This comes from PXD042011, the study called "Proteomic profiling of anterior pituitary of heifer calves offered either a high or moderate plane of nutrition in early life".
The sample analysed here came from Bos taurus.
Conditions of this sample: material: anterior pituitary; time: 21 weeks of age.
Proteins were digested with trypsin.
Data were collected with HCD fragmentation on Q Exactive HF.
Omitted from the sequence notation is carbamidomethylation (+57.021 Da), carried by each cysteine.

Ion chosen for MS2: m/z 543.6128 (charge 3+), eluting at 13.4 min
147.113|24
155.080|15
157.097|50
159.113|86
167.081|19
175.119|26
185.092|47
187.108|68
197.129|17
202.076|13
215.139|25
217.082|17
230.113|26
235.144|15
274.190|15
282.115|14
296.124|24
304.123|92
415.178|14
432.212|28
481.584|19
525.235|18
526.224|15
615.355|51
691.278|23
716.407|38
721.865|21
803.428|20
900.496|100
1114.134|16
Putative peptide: VSPSETQPSTGSRPAK - probable
Molecular formula: C67H113N21O26
Theoretical neutral mass: 1627.8166 Da
Error: +0.0 ppm
Cleavages seen: 6 of 15
From protein: Rab11 family-interacting protein 1 (RAB11FIP1, E1BKQ2)
Location: 1095-1110
Precursor neutral mass: 1627.817 Da
Residues whose order the peaks leave open: V1-S2, P3-Q7, G11-A15
Fragment annotation: y1 147.113 | int(SP-CO) 157.097 | a2 159.113 | int(SP-H2O) 167.081 | int(SP) 185.092 | b2 187.108 | int(SE) 217.082 | int(TQ) 230.113 | y6 615.355 | y7 716.407 | y14++ 721.865 | y8 803.428 | y9 900.496